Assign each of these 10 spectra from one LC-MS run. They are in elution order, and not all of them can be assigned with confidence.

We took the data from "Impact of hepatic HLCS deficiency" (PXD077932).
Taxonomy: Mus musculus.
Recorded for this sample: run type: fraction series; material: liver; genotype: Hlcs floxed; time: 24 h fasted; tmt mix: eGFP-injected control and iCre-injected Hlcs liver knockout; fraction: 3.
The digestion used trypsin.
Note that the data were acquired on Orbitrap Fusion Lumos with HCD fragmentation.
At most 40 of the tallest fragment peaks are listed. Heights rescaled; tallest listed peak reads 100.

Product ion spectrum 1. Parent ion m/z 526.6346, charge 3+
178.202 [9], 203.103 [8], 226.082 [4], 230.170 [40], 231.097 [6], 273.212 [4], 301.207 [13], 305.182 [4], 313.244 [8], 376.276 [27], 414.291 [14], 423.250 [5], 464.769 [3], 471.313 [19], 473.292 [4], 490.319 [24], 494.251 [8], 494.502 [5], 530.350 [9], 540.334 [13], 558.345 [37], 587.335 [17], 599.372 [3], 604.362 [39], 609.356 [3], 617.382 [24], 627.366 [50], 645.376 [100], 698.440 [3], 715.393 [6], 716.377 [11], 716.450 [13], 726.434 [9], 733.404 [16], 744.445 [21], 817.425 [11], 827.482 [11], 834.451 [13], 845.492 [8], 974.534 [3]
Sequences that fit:
  [TMT6plex]-ALGSSVTENNK[TMT6plex] (confidence 99%)
Bond coverage: 10 of 10; Order not shown by the fragments: none
Explained peaks: 376.276 y1, 490.319 y2, 604.362 y3, 733.404 y4, 834.451 y5, 301.207 b1, 414.291 b2, 471.313 b3, 558.345 b4, 645.376 b5, 744.445 b6, 845.492 b7, 974.534 b8, 473.292 y2-NH3, 587.335 y3-NH3, 715.393 y4-H2O, 716.377 y4-NH3, 817.425 y5-NH3, 540.334 b4-H2O, 627.366 b5-H2O, 726.434 b6-H2O, 827.482 b7-H2O, 273.212 a1, 530.350 a4, 617.382 a5, 716.450 a6, 203.103 int TE-CO, 231.097 int TE, 230.170 cleaved tag

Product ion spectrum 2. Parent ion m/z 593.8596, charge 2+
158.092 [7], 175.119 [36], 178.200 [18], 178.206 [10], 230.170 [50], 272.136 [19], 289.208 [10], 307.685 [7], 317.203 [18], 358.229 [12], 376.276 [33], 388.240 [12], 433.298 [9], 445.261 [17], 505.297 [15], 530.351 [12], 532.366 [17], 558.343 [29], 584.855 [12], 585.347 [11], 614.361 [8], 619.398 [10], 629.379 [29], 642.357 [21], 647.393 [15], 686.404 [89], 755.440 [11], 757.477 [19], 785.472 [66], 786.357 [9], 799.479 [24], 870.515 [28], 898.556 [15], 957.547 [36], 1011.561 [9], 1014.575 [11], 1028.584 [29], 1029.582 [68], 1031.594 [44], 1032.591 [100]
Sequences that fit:
  [TMT6plex]-SAGLAGVINR (confidence 99%)
Bond coverage: 9 of 9; Order not shown by the fragments: none
Explained peaks: 175.119 y1, 799.479 y8, 870.515 y9, 317.203 b1, 388.240 b2, 445.261 b3, 558.343 b4, 629.379 b5, 686.404 b6, 785.472 b7, 898.556 b8, 158.092 y1-NH3, 272.136 y2-NH3, 289.208 a1, 530.351 a4, 757.477 a7, 584.855 precursor-H2O++, 585.347 precursor-NH3++, 230.170 cleaved tag

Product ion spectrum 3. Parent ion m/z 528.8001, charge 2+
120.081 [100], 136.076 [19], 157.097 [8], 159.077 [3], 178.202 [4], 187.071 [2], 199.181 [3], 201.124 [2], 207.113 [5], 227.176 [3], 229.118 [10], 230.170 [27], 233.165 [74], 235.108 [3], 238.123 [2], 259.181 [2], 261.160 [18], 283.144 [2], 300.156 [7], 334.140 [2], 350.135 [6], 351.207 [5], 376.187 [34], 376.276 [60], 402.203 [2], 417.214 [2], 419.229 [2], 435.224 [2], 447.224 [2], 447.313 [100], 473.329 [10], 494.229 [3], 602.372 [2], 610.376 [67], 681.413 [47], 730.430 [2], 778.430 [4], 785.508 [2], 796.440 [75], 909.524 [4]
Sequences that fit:
  FLDAYAK[TMT6plex] (confidence 99%)
Bond coverage: 6 of 6; Order not shown by the fragments: none
Explained peaks: 376.276 y1, 447.313 y2, 610.376 y3, 681.413 y4, 796.440 y5, 909.524 y6, 261.160 b2, 376.187 b3, 447.224 b4, 778.430 y5-H2O, 233.165 a2, 419.229 a4, 159.077 int DA-CO, 187.071 int DA, 201.124 int LD-CO, 207.113 int AY-CO, 229.118 int LD, 235.108 int AY, 300.156 int LDA, 350.135 int DAY, 120.081 immonium F, 136.076 immonium Y, 230.170 cleaved tag

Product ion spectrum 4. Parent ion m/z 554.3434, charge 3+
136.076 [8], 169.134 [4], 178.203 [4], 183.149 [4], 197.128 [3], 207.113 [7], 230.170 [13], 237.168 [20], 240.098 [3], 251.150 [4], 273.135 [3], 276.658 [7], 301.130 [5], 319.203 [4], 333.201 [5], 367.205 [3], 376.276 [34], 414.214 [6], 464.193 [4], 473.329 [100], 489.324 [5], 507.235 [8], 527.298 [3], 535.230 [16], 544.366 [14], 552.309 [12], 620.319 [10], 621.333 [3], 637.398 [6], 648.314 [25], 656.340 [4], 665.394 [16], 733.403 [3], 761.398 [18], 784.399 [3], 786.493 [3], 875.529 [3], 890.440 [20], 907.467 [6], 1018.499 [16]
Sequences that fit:
  [TMT6plex]-QHGIPIP[Oxidation]VTPK[TMT6plex] (confidence 60%)
  anything else (confidence 40%)
Explained peaks: 376.276 y1, 473.329 y2, 237.168 y2++, 786.493 y5, 552.309 b3, 276.658 b3++, 665.394 b4, 333.201 b4++, 875.529 b6, 637.398 a4, 230.170 cleaved tag

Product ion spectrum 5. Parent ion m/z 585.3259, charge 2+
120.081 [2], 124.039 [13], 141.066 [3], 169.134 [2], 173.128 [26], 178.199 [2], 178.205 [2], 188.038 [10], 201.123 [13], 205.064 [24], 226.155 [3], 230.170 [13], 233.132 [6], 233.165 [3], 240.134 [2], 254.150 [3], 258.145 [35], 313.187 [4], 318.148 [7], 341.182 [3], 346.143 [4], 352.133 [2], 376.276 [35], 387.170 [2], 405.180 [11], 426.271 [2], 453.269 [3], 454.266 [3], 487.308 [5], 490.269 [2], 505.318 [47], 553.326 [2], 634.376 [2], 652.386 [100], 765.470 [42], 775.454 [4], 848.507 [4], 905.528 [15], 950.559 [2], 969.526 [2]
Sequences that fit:
  SLGM[Oxidation]IFEK[TMT6plex] (confidence 99%)
Bond coverage: 6 of 7; Order not shown by the fragments: S1-L2
Explained peaks: 376.276 y1, 505.318 y2, 652.386 y3, 765.470 y4, 969.526 y6, 201.123 b2, 258.145 b3, 405.180 b4, 487.308 y2-H2O, 634.376 y3-H2O, 848.507 y5-CH4SO, 905.528 y6-CH4SO, 240.134 b3-H2O, 341.182 b4-CH4SO, 387.170 b4-H2O, 454.266 b5-CH4SO, 173.128 a2, 553.326 precursor-CH4SO++, 205.064 int GM[Oxidation], 318.148 int LGM[Oxidation], 120.081 immonium F, 230.170 cleaved tag

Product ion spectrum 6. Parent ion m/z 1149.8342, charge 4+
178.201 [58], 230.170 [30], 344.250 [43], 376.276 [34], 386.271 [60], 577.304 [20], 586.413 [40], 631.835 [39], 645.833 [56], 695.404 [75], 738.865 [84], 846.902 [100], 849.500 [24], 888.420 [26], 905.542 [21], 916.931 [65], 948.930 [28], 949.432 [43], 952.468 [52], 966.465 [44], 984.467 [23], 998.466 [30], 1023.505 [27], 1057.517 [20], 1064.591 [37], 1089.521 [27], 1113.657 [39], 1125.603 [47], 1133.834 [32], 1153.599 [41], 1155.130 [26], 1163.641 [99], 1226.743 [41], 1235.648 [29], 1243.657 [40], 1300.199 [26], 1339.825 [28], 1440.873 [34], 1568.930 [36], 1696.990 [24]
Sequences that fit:
  [TMT6plex]-RPPDAGGC[Carbamidomethyl]LHADTDM[Oxidation]GVLC[Carbamidomethyl]PTGC[Carbamidomethyl]TLQQTLLNQERPIK[TMT6plex] picked at isotope +2 (confidence 99%)
Bond coverage: 20 of 36; Order not shown by the fragments: P2-D4, A5-L9, A11-D12, T13-D14, M15-G16, P20-T21, G22-T24, N31-R34, P35-I36
Explained peaks: 376.276 y1, 586.413 y3, 1113.657 y7, 1226.743 y8, 1339.825 y9, 1440.873 y10, 1568.930 y11, 1696.990 y12, 905.542 y13++, 1064.591 y16++, 1163.641 y18++, 1243.657 y19++, 1300.199 y20++, 386.271 b1, 695.404 b4, 1153.599 b9, 577.304 b9++, 645.833 b10++, 738.865 b12++, 846.902 b14++, 948.930 b16++, 998.466 b17++, 1155.130 y18-NH3++, 1125.603 a9, 230.170 cleaved tag, 949.432 b16++ isotope

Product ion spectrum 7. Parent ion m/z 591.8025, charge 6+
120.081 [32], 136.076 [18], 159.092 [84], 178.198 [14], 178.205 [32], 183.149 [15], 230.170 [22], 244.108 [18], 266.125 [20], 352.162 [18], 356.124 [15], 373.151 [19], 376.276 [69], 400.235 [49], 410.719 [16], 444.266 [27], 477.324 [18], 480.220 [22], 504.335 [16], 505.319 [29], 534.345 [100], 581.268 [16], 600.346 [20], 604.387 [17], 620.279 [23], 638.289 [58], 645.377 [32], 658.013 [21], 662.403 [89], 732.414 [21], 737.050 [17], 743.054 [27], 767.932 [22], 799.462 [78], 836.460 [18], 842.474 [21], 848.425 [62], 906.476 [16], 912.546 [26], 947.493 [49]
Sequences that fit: no reliable match

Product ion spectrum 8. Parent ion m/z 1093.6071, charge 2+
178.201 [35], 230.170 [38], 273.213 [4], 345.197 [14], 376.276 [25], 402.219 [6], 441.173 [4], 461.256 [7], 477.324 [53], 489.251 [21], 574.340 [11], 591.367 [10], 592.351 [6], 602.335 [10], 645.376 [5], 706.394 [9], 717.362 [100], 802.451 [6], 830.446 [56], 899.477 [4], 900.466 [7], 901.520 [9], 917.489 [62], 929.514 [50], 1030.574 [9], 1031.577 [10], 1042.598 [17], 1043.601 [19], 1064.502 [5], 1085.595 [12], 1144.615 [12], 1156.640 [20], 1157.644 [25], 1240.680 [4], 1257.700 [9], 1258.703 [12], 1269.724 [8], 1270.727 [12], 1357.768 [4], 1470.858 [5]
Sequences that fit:
  [TMT6plex]-DGSIDLVINLPNNN[Deamidated]TK[TMT6plex] (confidence 75%)
  [TMT6plex]-DGSIDLVINLPNN[Deamidated]NTK[TMT6plex] (confidence 25%)
Explained peaks for the leading candidate: 376.276 y1, 477.324 y2, 592.351 y3, 706.394 y4, 917.489 y6, 1030.574 y7, 1144.615 y8, 1257.700 y9, 345.197 b1, 402.219 b2, 489.251 b3, 602.335 b4, 717.362 b5, 830.446 b6, 929.514 b7, 1042.598 b8, 1156.640 b9, 1269.724 b10, 574.340 y3-H2O, 899.477 y6-H2O, 900.466 y6-NH3, 1240.680 y9-NH3, 461.256 a3, 802.451 a6, 901.520 a7, 441.173 int PNNN[Deamidated], 230.170 cleaved tag, 1031.577 y7 isotope, 1043.601 b8 isotope, 1157.644 b9 isotope, 1258.703 y9 isotope, 1270.727 b10 isotope

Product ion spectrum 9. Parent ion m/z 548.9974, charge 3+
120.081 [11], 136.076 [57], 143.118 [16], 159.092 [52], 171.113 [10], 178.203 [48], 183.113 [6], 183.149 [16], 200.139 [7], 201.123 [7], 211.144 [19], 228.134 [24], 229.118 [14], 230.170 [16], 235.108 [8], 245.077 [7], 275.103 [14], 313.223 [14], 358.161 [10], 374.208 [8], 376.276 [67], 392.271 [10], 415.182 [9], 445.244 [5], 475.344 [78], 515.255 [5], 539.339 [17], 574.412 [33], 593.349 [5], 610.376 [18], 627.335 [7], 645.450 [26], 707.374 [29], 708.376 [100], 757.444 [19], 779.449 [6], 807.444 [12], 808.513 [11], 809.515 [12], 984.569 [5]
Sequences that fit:
  LDELGVPLYAVVK[TMT6plex] (confidence 99%)
Bond coverage: 8 of 12; Order not shown by the fragments: L1-D2, L4-V6, P7-L8
Explained peaks: 376.276 y1, 475.344 y2, 574.412 y3, 645.450 y4, 808.513 y5, 229.118 b2, 358.161 b3, 627.335 b6, 757.444 y12-H2O++, 201.123 a2, 374.208 int PLY, 415.182 int DELG, 445.244 int PLYA, 136.076 immonium Y, 230.170 cleaved tag

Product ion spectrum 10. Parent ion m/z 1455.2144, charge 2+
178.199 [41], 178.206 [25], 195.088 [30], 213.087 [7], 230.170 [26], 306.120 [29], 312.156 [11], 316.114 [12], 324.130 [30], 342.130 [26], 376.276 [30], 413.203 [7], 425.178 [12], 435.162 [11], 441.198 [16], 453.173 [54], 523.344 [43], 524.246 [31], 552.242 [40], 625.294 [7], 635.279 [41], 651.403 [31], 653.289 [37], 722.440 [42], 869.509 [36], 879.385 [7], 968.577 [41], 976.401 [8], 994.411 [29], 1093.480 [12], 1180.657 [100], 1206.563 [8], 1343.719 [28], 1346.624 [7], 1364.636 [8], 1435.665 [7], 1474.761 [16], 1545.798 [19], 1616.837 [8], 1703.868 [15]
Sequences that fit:
  HGEEVTPEDVLSAAMYPDVFAQFK[TMT6plex] (confidence 99%)
Bond coverage: 20 of 23; Order not shown by the fragments: H1-G2, P7-E8, P17-D18
Explained peaks: 376.276 y1, 523.344 y2, 651.403 y3, 722.440 y4, 869.509 y5, 968.577 y6, 1180.657 y8, 1343.719 y9, 1474.761 y10, 1545.798 y11, 1616.837 y12, 1703.868 y13, 195.088 b2, 324.130 b3, 453.173 b4, 552.242 b5, 653.289 b6, 879.385 b8, 994.411 b9, 1093.480 b10, 1206.563 b11, 1364.636 b13, 1435.665 b14, 306.120 b3-H2O, 435.162 b4-H2O, 635.279 b6-H2O, 976.401 b9-H2O, 1346.624 b13-H2O, 425.178 a4, 524.246 a5, 625.294 a6, 213.087 int PD, 312.156 int PDV, 316.114 int GEE, 342.130 int PED, 441.198 int PEDV, 230.170 cleaved tag